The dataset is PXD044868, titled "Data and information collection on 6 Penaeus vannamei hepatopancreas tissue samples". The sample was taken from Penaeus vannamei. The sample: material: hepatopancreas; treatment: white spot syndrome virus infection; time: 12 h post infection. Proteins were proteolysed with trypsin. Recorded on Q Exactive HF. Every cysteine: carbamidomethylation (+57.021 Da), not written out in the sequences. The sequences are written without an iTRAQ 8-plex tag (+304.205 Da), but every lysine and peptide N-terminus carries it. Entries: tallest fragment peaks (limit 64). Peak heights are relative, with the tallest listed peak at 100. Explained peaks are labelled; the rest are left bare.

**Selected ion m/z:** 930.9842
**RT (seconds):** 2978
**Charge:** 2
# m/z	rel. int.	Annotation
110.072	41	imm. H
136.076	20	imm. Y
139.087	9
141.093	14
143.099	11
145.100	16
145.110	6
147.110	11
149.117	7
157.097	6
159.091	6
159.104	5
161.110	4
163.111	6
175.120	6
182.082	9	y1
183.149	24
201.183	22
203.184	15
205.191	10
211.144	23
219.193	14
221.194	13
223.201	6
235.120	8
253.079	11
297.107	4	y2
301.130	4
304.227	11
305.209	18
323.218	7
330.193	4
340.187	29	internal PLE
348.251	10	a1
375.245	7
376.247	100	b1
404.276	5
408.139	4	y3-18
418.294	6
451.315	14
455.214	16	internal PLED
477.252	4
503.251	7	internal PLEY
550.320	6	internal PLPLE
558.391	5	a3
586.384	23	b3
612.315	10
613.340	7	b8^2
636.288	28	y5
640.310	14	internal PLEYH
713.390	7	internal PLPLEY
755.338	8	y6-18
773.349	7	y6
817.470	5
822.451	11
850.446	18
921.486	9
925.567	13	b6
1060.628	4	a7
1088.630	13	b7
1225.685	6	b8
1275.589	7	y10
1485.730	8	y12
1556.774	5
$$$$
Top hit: APLPLEYHPLEDY
Match probability: 99%
Formula: C81[13C]7H129N18[15N]O25 | Precursor mass error: -4.0 ppm | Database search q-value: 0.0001 | Precursor neutral mass: 1859.954 Da